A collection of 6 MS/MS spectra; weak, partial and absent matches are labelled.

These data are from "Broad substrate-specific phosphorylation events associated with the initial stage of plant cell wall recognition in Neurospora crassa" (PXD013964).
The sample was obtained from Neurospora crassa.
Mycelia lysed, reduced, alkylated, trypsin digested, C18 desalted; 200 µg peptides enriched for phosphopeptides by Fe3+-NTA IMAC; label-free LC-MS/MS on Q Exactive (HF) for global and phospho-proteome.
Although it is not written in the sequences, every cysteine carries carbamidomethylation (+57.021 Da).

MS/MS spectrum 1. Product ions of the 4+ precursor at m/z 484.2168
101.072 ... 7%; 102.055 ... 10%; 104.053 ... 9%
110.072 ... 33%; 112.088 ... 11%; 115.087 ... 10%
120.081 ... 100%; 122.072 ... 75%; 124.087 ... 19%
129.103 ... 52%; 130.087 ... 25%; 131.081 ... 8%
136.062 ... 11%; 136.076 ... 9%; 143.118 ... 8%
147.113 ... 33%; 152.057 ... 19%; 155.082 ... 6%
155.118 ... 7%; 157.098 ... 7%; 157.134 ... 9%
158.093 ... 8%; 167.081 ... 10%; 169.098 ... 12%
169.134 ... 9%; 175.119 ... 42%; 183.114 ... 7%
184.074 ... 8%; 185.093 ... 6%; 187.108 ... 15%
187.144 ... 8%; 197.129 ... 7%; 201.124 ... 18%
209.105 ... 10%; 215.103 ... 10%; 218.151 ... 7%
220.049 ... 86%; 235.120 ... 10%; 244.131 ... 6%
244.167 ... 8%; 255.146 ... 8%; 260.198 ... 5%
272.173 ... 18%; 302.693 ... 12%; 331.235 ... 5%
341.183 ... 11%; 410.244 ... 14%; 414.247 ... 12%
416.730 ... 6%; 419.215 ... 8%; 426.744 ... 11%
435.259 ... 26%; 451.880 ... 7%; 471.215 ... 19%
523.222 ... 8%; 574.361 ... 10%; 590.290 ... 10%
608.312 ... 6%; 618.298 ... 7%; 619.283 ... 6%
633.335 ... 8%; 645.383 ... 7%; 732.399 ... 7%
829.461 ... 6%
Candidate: no peptide assigned

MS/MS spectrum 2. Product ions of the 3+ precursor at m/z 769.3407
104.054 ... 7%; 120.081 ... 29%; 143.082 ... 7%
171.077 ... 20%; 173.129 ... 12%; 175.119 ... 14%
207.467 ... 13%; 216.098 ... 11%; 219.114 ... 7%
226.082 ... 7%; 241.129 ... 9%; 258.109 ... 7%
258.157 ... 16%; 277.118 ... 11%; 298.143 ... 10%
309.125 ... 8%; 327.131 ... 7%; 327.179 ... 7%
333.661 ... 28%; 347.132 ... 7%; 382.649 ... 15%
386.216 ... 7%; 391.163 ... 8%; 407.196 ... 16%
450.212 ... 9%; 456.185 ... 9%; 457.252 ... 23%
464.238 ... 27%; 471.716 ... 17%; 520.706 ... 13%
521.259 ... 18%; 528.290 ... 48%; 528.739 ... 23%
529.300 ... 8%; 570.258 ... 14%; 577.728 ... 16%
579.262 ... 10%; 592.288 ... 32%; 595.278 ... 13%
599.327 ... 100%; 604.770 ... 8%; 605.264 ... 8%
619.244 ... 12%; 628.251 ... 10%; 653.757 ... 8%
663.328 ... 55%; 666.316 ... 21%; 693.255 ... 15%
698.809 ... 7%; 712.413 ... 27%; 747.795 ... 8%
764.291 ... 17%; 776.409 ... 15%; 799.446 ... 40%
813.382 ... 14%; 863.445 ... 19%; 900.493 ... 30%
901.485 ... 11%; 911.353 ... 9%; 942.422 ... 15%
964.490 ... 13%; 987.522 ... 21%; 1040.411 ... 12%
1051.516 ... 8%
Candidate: TRS[+79.9663]HMAFENTSTSIAAAQM[+15.9949]R (prob. 98%)
Chemical formula: C90H149N30O35PS2; Precursor error: +1.0 ppm; Bonds covered: 14 of 19
Assignments:
104.054 ... 7% (immonium M); 120.081 ... 29% (immonium F); 143.082 ... 7% (AA internal)
171.077 ... 20% (unknown); 173.129 ... 12% (unknown); 175.119 ... 14% (y1)
207.467 ... 13% (unknown); 216.098 ... 11% (NT internal); 219.114 ... 7% (AF internal)
226.082 ... 7% (unknown); 241.129 ... 9% (b2-NH3); 258.109 ... 7% (unknown)
258.157 ... 16% (b2); 277.118 ... 11% (FE internal); 298.143 ... 10% (b5-H3PO4++)
309.125 ... 8% (unknown); 327.131 ... 7% (unknown); 327.179 ... 7% (b3-H3PO4)
333.661 ... 28% (b6-H3PO4++); 347.132 ... 7% (b5++); 382.649 ... 15% (b6++)
386.216 ... 7% (y3-CH4SO); 391.163 ... 8% (FEN internal); 407.196 ... 16% (b7-H3PO4++)
450.212 ... 9% (y3); 456.185 ... 9% (b7++); 457.252 ... 23% (y4-CH4SO)
464.238 ... 27% (b4-H3PO4); 471.716 ... 17% (b8-H3PO4++); 520.706 ... 13% (b8++)
521.259 ... 18% (unknown); 528.290 ... 48% (y5-CH4SO); 528.739 ... 23% (b9-H3PO4++)
529.300 ... 8% (y5-CH4SO isotope); 570.258 ... 14% (unknown); 577.728 ... 16% (b9++)
579.262 ... 10% (b10-H3PO4++); 592.288 ... 32% (y5); 595.278 ... 13% (b5-H3PO4)
599.327 ... 100% (y6-CH4SO); 604.770 ... 8% (unknown); 605.264 ... 8% (unknown)
619.244 ... 12% (b10-H2O++); 628.251 ... 10% (b10++); 653.757 ... 8% (unknown)
663.328 ... 55% (y6); 666.316 ... 21% (b6-H3PO4); 693.255 ... 15% (b5)
698.809 ... 7% (unknown); 712.413 ... 27% (y7-CH4SO); 747.795 ... 8% (unknown)
764.291 ... 17% (b6); 776.409 ... 15% (y7); 799.446 ... 40% (y8-CH4SO)
813.382 ... 14% (b7-H3PO4); 863.445 ... 19% (y8); 900.493 ... 30% (y9-CH4SO)
901.485 ... 11% (y9-CH4SO isotope); 911.353 ... 9% (b7); 942.422 ... 15% (b8-H3PO4)
964.490 ... 13% (y9); 987.522 ... 21% (y10-CH4SO); 1040.411 ... 12% (b8)
1051.516 ... 8% (y10)

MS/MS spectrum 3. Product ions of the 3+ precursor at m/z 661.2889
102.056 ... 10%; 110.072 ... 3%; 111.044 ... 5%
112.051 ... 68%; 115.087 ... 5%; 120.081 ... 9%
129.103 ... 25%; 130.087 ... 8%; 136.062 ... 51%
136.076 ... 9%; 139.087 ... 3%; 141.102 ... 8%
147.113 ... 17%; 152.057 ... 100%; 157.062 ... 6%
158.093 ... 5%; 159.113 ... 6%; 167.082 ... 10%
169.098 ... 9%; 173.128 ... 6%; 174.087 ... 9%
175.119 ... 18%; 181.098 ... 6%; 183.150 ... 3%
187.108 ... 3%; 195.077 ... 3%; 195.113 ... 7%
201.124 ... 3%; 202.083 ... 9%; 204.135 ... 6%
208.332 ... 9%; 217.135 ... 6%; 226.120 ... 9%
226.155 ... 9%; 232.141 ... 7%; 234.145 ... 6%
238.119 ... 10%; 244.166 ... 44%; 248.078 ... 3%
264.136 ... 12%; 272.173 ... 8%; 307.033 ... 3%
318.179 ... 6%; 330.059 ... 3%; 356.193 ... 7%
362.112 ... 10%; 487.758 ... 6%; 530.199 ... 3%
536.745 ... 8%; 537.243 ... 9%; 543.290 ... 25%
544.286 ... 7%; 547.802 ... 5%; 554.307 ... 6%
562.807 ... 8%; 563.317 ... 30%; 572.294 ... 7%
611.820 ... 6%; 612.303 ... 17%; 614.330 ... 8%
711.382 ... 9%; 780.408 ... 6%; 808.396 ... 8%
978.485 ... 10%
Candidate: NSPFSM[+15.9949]ASAPPS[+79.9663]PAPQNGK selected as M+1 (prob. 95%)
Chemical formula: C81H126N23O31PS; Bonds covered: 8 of 18
Assignments:
102.056 ... 10% (unknown); 110.072 ... 3% (unknown); 111.044 ... 5% (unknown)
112.051 ... 68% (unknown); 115.087 ... 5% (unknown); 120.081 ... 9% (immonium F)
129.103 ... 25% (y1-H2O); 130.087 ... 8% (y1-NH3); 136.062 ... 51% (unknown)
136.076 ... 9% (unknown); 139.087 ... 3% (unknown); 141.102 ... 8% (unknown)
147.113 ... 17% (y1); 152.057 ... 100% (unknown); 157.062 ... 6% (unknown)
158.093 ... 5% (unknown); 159.113 ... 6% (unknown); 167.082 ... 10% (unknown)
169.098 ... 9% (unknown); 173.128 ... 6% (unknown); 174.087 ... 9% (a2)
175.119 ... 18% (unknown); 181.098 ... 6% (unknown); 183.150 ... 3% (unknown)
187.108 ... 3% (y2-NH3); 195.077 ... 3% (unknown); 195.113 ... 7% (unknown)
201.124 ... 3% (unknown); 202.083 ... 9% (b2); 204.135 ... 6% (y2)
208.332 ... 9% (unknown); 217.135 ... 6% (unknown); 226.120 ... 9% (unknown)
226.155 ... 9% (unknown); 232.141 ... 7% (unknown); 234.145 ... 6% (unknown)
238.119 ... 10% (unknown); 244.166 ... 44% (unknown); 248.078 ... 3% (unknown)
264.136 ... 12% (unknown); 272.173 ... 8% (unknown); 307.033 ... 3% (unknown)
318.179 ... 6% (y3); 330.059 ... 3% (unknown); 356.193 ... 7% (y7++)
362.112 ... 10% (unknown); 487.758 ... 6% (y10-H3PO4++); 530.199 ... 3% (unknown)
536.745 ... 8% (y10++); 537.243 ... 9% (y10++ isotope); 543.290 ... 25% (y5)
544.286 ... 7% (y5 isotope); 547.802 ... 5% (unknown); 554.307 ... 6% (unknown)
562.807 ... 8% (unknown); 563.317 ... 30% (unknown); 572.294 ... 7% (unknown)
611.820 ... 6% (unknown); 612.303 ... 17% (unknown); 614.330 ... 8% (y6)
711.382 ... 9% (y7); 780.408 ... 6% (y8-H3PO4); 808.396 ... 8% (unknown)
978.485 ... 10% (unknown)

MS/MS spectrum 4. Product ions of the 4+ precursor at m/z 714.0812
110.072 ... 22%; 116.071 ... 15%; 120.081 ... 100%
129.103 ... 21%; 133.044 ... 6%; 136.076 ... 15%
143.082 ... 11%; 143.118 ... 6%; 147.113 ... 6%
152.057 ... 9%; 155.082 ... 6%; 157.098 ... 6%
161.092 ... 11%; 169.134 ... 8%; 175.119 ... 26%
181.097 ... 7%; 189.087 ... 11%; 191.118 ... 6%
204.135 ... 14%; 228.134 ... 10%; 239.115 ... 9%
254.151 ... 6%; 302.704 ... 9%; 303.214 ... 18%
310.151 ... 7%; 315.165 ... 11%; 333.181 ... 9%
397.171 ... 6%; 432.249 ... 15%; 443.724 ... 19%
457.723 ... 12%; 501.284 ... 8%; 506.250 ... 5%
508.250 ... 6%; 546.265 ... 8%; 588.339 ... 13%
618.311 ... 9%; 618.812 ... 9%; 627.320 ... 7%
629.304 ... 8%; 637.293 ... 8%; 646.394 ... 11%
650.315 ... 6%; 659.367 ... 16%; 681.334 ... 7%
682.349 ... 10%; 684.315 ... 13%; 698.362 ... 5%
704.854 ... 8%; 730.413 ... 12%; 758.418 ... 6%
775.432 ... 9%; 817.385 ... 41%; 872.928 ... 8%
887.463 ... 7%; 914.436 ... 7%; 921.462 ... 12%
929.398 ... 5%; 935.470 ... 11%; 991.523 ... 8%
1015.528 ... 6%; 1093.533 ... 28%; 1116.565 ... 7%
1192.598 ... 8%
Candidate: STYREPT[+79.9663]PPPSDGPVVGTCETLEKR (prob. 99%)
Chemical formula: C118H190N33O45PS; Precursor error: -3.3 ppm; Bonds covered: 13 of 24
Assignments:
110.072 ... 22% (unknown); 116.071 ... 15% (unknown); 120.081 ... 100% (unknown)
129.103 ... 21% (unknown); 133.044 ... 6% (immonium C(cam)); 136.076 ... 15% (immonium Y)
143.082 ... 11% (unknown); 143.118 ... 6% (unknown); 147.113 ... 6% (unknown)
152.057 ... 9% (unknown); 155.082 ... 6% (unknown); 157.098 ... 6% (unknown)
161.092 ... 11% (a2); 169.134 ... 8% (unknown); 175.119 ... 26% (y1)
181.097 ... 7% (unknown); 189.087 ... 11% (b2); 191.118 ... 6% (unknown)
204.135 ... 14% (unknown); 228.134 ... 10% (unknown); 239.115 ... 9% (unknown)
254.151 ... 6% (GPV internal); 302.704 ... 9% (unknown); 303.214 ... 18% (y2)
310.151 ... 7% (b5-H2O++); 315.165 ... 11% (unknown); 333.181 ... 9% (unknown)
397.171 ... 6% (PPSD internal); 432.249 ... 15% (y3); 443.724 ... 19% (unknown)
457.723 ... 12% (b8-H3PO4++); 501.284 ... 8% (unknown); 506.250 ... 5% (b9-H3PO4++)
508.250 ... 6% (b4); 546.265 ... 8% (YREP internal); 588.339 ... 13% (unknown)
618.311 ... 9% (unknown); 618.812 ... 9% (unknown); 627.320 ... 7% (unknown)
629.304 ... 8% (unknown); 637.293 ... 8% (b5); 646.394 ... 11% (y5)
650.315 ... 6% (unknown); 659.367 ... 16% (unknown); 681.334 ... 7% (unknown)
682.349 ... 10% (unknown); 684.315 ... 13% (b13-H3PO4++); 698.362 ... 5% (unknown)
704.854 ... 8% (unknown); 730.413 ... 12% (unknown); 758.418 ... 6% (unknown)
775.432 ... 9% (y6); 817.385 ... 41% (b7-H3PO4); 872.928 ... 8% (y16++)
887.463 ... 7% (unknown); 914.436 ... 7% (b8-H3PO4); 921.462 ... 12% (y17++)
929.398 ... 5% (unknown); 935.470 ... 11% (y7); 991.523 ... 8% (unknown)
1015.528 ... 6% (unknown); 1093.533 ... 28% (y9); 1116.565 ... 7% (unknown)
1192.598 ... 8% (y10)

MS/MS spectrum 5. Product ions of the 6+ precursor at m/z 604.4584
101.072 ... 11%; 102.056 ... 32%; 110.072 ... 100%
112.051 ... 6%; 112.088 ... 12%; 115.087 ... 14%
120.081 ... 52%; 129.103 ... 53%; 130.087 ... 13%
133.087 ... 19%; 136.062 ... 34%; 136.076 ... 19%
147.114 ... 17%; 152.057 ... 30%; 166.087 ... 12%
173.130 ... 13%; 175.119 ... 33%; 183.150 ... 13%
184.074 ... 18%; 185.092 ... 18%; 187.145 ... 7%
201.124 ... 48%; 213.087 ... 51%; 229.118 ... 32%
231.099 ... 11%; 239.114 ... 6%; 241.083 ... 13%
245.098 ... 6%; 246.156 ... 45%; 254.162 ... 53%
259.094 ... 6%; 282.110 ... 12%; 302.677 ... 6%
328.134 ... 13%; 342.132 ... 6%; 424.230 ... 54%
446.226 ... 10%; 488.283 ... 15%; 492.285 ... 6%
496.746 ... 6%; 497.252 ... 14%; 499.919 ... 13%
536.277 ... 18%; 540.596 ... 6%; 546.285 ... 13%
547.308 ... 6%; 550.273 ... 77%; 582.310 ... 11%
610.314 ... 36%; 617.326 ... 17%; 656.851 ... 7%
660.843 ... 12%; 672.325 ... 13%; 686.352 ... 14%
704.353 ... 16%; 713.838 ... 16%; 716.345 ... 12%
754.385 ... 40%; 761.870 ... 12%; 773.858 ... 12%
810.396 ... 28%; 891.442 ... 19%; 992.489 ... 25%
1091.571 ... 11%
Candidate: unidentified

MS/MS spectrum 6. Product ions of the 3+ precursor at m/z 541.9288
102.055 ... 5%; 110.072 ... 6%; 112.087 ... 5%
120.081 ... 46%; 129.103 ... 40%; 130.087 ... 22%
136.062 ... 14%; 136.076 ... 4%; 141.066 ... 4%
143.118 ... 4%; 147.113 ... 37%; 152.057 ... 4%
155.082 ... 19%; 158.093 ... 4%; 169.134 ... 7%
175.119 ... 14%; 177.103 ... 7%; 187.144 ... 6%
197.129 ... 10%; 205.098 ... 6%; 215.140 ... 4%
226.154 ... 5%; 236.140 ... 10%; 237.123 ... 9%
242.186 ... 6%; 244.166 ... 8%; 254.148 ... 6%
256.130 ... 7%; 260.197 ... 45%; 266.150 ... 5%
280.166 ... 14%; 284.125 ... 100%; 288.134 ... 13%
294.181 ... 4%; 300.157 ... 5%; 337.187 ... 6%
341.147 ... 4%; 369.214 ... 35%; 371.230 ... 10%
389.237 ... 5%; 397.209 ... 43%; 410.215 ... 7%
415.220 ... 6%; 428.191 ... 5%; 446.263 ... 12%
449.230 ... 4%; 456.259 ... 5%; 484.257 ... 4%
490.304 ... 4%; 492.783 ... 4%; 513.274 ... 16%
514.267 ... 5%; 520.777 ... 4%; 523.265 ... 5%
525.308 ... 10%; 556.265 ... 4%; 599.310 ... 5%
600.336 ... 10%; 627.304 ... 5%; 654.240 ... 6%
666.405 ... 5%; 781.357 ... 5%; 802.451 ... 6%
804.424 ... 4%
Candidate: none found